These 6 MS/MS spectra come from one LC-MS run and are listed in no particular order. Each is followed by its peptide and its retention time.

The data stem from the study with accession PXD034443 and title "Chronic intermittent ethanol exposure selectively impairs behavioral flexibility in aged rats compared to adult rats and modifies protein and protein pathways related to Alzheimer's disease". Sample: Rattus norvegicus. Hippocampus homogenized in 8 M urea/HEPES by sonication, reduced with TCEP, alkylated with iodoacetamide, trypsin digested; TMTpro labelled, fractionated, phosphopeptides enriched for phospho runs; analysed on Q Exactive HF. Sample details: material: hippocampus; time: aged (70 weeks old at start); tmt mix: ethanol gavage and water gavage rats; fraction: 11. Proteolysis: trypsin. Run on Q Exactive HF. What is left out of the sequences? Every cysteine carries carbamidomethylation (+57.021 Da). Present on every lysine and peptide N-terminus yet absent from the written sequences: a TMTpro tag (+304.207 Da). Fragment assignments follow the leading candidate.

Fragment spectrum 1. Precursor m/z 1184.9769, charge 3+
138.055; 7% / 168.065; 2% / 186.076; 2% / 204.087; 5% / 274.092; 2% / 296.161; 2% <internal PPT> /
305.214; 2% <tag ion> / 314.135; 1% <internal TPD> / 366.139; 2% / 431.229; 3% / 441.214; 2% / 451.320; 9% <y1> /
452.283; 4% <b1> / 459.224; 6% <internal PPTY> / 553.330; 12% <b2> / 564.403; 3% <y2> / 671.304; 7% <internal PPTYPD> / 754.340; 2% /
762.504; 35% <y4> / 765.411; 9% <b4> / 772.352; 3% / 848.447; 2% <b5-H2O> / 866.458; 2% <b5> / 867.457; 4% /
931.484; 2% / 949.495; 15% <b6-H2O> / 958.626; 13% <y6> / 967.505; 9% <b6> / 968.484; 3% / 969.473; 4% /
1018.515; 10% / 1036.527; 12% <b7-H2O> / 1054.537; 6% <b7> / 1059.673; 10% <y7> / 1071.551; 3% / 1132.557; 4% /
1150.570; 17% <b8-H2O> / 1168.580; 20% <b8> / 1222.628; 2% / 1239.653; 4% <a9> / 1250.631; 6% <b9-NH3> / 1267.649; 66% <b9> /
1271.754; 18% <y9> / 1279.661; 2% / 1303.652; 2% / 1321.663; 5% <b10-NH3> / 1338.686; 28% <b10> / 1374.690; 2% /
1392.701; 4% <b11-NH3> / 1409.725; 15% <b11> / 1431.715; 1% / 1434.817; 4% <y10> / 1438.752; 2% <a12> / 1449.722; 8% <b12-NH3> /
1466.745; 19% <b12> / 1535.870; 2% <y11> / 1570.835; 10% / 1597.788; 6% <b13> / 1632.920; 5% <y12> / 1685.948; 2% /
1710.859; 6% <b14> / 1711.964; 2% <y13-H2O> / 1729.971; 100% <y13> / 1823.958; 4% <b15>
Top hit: FTPDTTSNVAAGMLIPPTYPDTPVPTLK, 99%
Eluted at 99.1 min

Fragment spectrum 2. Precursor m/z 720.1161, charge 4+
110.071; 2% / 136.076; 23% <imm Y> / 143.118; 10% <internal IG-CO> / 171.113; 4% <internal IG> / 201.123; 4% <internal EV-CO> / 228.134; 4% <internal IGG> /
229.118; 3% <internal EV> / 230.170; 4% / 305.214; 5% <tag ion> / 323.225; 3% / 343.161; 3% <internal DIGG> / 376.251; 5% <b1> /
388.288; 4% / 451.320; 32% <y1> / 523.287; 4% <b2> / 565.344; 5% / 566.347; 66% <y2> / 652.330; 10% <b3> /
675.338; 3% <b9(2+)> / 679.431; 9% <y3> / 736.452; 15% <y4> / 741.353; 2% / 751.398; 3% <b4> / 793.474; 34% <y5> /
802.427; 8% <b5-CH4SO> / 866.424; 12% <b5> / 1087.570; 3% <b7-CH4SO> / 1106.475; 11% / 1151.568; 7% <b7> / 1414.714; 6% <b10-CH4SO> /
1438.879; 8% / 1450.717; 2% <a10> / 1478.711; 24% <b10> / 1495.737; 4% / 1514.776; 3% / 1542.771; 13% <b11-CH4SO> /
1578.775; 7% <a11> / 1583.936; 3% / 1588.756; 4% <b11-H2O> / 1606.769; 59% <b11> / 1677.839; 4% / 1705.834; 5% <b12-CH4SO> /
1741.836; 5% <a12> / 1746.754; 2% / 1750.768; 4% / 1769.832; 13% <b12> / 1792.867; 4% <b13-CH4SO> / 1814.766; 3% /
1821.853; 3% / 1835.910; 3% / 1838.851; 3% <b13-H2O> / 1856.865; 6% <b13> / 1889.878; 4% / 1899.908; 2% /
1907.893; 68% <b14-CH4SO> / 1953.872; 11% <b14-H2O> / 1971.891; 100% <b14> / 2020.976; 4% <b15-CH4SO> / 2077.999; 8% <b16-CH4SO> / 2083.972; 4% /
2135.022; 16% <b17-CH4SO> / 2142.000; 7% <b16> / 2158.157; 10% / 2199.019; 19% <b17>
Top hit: AM[Oxidation]EVDERPTEQYSDIGGLDK, 99%
Eluted at 55.3 min

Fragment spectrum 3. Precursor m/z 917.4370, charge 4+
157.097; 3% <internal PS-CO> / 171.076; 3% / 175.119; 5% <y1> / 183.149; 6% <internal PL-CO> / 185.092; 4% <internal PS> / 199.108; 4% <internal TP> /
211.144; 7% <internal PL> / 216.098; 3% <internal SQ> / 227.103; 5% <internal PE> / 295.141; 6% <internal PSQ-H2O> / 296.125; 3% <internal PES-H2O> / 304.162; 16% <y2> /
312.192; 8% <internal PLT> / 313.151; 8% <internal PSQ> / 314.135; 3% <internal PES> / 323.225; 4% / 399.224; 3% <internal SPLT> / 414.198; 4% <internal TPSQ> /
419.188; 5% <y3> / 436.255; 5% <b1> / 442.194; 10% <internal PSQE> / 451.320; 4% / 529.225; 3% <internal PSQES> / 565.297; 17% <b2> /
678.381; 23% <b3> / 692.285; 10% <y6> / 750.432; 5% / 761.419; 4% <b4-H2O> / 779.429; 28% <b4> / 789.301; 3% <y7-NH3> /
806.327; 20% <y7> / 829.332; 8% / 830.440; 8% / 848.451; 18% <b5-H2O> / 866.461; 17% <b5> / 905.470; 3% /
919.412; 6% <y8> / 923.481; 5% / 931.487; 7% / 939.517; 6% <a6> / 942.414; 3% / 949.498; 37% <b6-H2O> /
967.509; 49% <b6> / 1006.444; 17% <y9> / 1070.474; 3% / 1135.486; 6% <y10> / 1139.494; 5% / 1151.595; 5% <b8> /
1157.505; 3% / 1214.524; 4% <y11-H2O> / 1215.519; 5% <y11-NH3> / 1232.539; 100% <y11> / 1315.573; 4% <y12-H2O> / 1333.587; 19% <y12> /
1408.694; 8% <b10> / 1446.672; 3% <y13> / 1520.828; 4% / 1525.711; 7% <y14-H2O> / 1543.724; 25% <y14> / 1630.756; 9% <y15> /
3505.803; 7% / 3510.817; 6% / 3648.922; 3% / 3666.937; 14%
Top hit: MELTSTPSQESAGGDLQSPLTPESINGTDDER, 99%
Eluted at 78.6 min

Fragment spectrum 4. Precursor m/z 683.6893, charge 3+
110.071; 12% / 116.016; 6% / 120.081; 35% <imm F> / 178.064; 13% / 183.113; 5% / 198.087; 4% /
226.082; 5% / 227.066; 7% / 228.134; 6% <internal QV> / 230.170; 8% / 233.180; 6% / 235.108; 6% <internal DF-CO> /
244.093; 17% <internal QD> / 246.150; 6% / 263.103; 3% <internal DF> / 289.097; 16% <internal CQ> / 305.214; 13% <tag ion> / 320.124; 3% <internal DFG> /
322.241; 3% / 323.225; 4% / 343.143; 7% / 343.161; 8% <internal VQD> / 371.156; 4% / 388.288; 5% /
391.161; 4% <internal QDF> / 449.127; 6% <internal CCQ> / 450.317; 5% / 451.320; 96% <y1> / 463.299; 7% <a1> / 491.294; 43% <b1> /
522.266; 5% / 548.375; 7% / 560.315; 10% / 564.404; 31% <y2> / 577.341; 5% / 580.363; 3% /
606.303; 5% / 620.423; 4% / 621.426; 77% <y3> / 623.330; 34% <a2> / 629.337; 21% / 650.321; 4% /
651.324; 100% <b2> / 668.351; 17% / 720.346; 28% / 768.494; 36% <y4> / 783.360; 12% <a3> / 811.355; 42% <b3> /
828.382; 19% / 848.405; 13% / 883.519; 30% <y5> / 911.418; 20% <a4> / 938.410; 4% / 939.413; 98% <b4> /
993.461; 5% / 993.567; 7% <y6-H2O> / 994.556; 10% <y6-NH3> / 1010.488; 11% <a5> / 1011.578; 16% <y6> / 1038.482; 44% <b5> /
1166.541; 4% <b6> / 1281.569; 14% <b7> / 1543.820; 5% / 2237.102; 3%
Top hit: WCCQVQDFGLK, 99%
Eluted at 77.9 min

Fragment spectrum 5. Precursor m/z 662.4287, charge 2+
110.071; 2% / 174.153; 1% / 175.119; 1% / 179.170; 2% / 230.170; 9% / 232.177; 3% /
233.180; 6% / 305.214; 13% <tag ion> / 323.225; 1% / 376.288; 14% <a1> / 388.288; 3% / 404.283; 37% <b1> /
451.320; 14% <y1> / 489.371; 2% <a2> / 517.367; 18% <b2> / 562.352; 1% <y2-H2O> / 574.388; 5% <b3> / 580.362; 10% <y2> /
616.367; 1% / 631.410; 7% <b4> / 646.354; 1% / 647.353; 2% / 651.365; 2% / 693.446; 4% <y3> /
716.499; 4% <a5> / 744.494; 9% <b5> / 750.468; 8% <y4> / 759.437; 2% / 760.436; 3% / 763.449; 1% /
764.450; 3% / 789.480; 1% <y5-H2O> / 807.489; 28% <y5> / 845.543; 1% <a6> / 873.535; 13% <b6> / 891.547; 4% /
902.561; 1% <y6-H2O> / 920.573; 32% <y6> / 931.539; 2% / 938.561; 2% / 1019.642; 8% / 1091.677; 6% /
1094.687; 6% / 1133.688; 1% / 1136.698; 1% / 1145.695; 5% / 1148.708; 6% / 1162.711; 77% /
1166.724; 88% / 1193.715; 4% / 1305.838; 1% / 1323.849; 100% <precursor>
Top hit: VIGGLEK, 99%
Eluted at 59.3 min

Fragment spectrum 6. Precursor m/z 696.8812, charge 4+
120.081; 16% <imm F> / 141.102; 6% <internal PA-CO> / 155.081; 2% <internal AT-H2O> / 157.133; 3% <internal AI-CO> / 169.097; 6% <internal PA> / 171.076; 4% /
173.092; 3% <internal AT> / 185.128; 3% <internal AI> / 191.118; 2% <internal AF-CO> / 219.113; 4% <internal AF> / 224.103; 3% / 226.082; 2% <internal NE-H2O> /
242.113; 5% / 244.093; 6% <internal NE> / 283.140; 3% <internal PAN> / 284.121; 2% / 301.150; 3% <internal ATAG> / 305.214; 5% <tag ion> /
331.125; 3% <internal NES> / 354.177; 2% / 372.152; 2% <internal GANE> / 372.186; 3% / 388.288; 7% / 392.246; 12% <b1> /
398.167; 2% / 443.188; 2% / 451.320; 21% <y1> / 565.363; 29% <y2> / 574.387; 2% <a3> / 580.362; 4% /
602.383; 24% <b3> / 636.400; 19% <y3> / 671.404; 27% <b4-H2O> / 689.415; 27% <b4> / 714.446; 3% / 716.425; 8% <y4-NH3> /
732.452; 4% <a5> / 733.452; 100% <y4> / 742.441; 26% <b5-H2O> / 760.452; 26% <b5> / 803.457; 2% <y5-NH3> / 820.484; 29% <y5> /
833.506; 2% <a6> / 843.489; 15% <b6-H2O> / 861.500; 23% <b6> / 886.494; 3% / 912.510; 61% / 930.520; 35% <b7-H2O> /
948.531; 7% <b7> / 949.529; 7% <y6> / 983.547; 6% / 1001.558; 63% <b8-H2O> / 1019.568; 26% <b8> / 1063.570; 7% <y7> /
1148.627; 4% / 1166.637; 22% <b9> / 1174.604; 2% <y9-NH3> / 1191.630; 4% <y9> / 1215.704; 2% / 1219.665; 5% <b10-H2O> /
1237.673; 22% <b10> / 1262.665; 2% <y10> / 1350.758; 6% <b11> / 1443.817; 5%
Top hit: SPLSATSAFAIATAGANESPANK, 99%
Eluted at 83.1 min